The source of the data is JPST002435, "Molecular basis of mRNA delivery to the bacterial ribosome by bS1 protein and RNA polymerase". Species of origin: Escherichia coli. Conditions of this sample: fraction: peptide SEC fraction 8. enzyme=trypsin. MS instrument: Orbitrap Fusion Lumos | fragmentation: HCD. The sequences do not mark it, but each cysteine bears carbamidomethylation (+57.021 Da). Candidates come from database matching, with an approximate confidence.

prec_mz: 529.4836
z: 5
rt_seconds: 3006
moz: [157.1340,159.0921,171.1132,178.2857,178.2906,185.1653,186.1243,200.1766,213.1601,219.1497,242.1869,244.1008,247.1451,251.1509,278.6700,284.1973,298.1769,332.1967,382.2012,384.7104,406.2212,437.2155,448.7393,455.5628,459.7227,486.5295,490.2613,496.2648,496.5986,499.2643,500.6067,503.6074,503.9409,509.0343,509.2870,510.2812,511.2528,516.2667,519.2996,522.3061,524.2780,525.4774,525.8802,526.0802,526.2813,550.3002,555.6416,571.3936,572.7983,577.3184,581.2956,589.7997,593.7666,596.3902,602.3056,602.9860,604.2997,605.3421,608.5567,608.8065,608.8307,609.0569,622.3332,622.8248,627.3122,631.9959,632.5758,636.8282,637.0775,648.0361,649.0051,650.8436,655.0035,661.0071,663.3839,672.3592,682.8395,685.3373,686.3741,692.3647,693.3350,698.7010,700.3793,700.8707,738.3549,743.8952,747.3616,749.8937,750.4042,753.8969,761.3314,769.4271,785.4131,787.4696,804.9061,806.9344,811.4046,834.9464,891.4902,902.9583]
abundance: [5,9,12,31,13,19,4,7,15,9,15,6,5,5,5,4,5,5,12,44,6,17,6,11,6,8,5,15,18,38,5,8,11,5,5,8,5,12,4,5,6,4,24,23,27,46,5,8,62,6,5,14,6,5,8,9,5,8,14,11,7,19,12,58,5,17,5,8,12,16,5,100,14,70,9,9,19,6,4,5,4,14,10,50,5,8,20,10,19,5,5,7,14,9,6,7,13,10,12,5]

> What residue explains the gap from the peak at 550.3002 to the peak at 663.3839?
The step is 113.0837; leucine or isoleucine (L/I) has residue mass 113.0841 and matches it.

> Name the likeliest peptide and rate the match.
HLDALLSSGHNVVGVFTQPDRPAGR
Chance of being right: 99%
Runners-up: n/a

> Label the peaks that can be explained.
internal VF-28 (219.1497), internal VF (247.1451), b2 (251.1509), y5^2 (278.6700), b6^2 (332.1967), y10^3 (382.2012), y7^2 (384.7104), b4 (437.2155), y8^2 (448.7393), y9-18^2 (490.2613), y9^2 (499.2643), b15^3 (500.6067), b10^2 (516.2667), a5 (522.3061), p-18^5 (525.8802), p-17^5 (526.0802), p-17^5 isotope (526.2813), b5 (550.3002), y10^2 (572.7983), y17^3 (602.9860), y11^2 (622.3332), b12^2 (622.8248), y18^3 (631.9959), y12^2 (650.8436), y19^3 (661.0071), b6 (663.3839), b13^2 (672.3592), y20^3 (698.7010), y13^2 (700.3793), b14^2 (700.8707), y15^2 (806.9344)

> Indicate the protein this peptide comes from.
Methionyl-tRNA formyltransferase (fmt, Q8X8F1), residues 19 to 43.

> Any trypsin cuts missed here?
The peptide contains none.